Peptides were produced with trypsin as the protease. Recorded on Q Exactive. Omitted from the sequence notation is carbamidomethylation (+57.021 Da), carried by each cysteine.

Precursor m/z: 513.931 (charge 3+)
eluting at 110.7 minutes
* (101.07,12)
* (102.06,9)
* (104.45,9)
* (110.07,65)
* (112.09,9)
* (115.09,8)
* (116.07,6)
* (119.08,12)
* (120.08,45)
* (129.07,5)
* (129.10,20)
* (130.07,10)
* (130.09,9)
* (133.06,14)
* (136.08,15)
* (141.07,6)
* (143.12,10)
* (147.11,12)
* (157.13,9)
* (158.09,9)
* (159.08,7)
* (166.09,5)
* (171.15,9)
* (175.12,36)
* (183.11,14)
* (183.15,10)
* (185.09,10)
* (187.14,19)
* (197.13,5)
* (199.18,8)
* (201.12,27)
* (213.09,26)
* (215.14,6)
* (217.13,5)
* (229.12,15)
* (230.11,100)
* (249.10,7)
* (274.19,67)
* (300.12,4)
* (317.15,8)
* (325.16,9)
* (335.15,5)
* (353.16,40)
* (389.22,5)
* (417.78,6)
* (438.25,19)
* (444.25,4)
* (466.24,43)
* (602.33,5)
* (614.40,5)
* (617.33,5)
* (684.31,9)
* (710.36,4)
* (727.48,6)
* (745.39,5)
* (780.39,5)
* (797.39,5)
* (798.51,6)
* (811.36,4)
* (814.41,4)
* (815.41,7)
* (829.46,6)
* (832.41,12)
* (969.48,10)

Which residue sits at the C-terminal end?
Arginine, symbol R.

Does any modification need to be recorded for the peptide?
Nope.

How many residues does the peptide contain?
Length: 13 residues.

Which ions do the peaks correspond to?
175.12 = y1 +R, 274.19 = y2 +V, 389.22 = y3 +D, 617.33 = y5 +LD, 745.39 = y6 +Q, 832.41 = y7 +S, 969.48 = y8 +H, 229.12 = b2 +LD, 158.09 = y1-NH3, 814.41 = y7-H2O, 201.12 = a2, 335.15 = QHS-H2O internal, 353.16 = QHS internal, 466.24 = HSQL internal, 101.07 = Imm-Q, 110.07 = Imm-H, 112.09 = Imm-R-NH3

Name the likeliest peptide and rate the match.
1) LDLTQHSQLDDVR (0.99)

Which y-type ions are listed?
y1, y2, y3, y5, y6, y7 and y8.

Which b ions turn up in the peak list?
b2.